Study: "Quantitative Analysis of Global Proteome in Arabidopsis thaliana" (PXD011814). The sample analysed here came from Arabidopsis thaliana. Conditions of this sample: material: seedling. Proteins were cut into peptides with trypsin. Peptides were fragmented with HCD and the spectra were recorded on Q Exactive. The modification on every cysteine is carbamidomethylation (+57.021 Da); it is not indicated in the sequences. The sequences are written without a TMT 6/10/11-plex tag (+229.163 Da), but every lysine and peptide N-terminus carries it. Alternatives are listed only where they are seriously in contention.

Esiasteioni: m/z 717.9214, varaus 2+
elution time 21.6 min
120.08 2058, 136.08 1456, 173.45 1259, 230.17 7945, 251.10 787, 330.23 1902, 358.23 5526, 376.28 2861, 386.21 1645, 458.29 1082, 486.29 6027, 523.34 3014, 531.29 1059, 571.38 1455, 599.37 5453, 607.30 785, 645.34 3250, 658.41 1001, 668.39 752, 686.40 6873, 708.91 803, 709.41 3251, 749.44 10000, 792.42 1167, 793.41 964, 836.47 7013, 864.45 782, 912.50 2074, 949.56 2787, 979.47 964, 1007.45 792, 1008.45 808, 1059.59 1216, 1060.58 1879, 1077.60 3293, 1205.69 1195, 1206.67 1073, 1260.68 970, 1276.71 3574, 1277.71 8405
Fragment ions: 376.28 (y1); 523.34 (y2); 749.44 (y4); 836.47 (y5); 949.56 (y6); 1077.60 (y7); 358.23 (b1); 486.29 (b2); 599.37 (b3); 686.40 (b4); 912.50 (b6); 1060.58 (y7-NH3); 668.39 (b4-H2O); 330.23 (a1); 458.29 (a2); 571.38 (a3); 658.41 (a4); 708.91 (parent-H2O++); 709.41 (parent-NH3++); 120.08 (imm. F); 230.17 (tag ion)
Match: QQLSPEFK
Confidence in the match: near certain
Explained intensity: 71%; Bonds covered: 6 of 7; Stretches of unproven order: P5-E6